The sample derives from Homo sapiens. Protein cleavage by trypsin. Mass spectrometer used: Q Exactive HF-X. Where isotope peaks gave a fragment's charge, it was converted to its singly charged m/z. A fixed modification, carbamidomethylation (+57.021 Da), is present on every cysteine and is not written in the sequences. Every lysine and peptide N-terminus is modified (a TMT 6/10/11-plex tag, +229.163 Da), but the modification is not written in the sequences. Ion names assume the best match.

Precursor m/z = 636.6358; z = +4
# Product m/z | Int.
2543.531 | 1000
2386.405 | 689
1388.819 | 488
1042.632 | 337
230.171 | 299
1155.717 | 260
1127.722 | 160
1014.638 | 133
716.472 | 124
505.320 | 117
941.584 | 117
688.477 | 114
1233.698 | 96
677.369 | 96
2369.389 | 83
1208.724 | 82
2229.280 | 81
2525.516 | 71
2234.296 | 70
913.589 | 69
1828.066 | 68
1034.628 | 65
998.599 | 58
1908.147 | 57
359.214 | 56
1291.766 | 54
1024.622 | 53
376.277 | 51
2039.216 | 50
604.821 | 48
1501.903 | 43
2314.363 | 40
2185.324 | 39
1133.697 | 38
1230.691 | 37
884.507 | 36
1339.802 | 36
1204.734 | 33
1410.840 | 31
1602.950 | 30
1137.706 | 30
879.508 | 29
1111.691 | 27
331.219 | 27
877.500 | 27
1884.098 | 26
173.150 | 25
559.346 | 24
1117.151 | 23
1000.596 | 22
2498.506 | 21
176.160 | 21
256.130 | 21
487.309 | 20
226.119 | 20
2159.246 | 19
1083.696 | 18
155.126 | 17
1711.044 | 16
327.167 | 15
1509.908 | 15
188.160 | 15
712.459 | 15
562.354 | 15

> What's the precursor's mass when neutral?
In daltons, 2542.514, from (m/z − 1.00728) × 4.

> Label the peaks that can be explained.
226.119 [int PQ]; 230.171 [cleaved tag]; 256.130 [int PSA]; 327.167 [int PQT]; 331.219 [a1]; 359.214 [b1]; 376.277 [y1]; 487.309 [y2-18]; 505.320 [y2]; 677.369 [y4]; 688.477 [a2]; 712.459 [int PSAVK]; 716.472 [b2]; 913.589 [a4]; 941.584 [b4]; 1014.638 [a5]; 1024.622 [b5-18]; 1034.628 [y5]; 1042.632 [b5]; 1127.722 [a6]; 1133.697 [y6]; 1137.706 [b6-18]; 1155.717 [b6]; 1204.734 [y7]; 1291.766 [y8]; 1339.802 [b8]; 1388.819 [y9]; 1410.840 [b9]; 1501.903 [y10]; 1509.908 [b10]; 1602.950 [y11]; 1828.066 [y13]; 2039.216 [b13]; 2185.324 [y14]; 2543.531 [prec]

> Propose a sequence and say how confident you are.
EKPQTLPSAVKGDEK [99%]

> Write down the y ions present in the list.
y1, y2, y4, y5, y6, y7, y8, y9, y10, y11, y13 and y14.

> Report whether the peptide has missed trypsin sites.
1, after K11.

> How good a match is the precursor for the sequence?
The theoretical m/z is 636.6358, which gives an error of 0.0 ppm.